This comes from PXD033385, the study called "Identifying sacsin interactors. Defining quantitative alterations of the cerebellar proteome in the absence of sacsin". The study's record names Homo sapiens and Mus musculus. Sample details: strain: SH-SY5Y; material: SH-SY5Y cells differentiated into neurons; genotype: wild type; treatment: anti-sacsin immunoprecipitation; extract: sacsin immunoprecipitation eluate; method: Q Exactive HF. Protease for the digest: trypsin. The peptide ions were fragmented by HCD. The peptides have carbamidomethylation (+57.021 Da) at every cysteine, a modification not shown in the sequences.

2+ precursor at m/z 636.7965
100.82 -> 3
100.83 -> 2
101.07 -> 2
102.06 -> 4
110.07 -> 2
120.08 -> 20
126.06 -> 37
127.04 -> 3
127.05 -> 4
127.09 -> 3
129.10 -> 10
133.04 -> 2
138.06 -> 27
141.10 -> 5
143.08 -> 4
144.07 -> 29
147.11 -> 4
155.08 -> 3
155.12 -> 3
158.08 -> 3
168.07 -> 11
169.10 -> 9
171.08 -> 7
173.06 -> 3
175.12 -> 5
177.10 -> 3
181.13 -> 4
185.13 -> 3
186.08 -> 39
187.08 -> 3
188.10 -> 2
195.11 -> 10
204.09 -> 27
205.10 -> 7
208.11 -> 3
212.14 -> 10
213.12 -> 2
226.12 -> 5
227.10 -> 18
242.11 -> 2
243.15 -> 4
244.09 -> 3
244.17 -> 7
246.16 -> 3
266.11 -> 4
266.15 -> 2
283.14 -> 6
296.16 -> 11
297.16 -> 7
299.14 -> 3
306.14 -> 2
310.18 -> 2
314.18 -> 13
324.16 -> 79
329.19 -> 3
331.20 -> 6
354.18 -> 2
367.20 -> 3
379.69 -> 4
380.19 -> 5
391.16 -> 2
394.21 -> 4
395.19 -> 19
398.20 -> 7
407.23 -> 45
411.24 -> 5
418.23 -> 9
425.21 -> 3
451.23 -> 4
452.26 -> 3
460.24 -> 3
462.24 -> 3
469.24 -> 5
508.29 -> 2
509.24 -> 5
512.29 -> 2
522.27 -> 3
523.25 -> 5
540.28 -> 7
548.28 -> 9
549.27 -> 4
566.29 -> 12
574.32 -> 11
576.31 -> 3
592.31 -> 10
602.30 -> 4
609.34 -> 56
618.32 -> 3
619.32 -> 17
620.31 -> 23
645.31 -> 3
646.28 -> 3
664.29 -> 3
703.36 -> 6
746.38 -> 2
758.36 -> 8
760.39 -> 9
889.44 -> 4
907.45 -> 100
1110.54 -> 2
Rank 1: FGEGVSSPK, carrying O-linked sugar of composition HexNAc1Hex1 (+365.132 Da) at an undetermined site
ID confidence: strong, 90%
Measured neutral mass: 1271.578 Da
Interpreted peaks: 147.11 y1, 244.17 y2, 331.20 y3, 418.23 y4, 574.32 y6, 703.36 y7, 760.39 y8, 205.10 b2, 391.16 b4, 664.29 b7, 129.10 y1-H2O, 646.28 b7-H2O, 177.10 a2, 306.14 a3, 138.06 ox HexNAc fragment, 144.07 ox HexNAc fragment, 168.07 ox HexNAc-2H2O, 186.08 ox HexNAc-H2O, 204.09 ox HexNAc, 907.45 Y0, 1110.54 Y1, 244.09 internal-GEG, 102.06 immonium E, 120.08 immonium F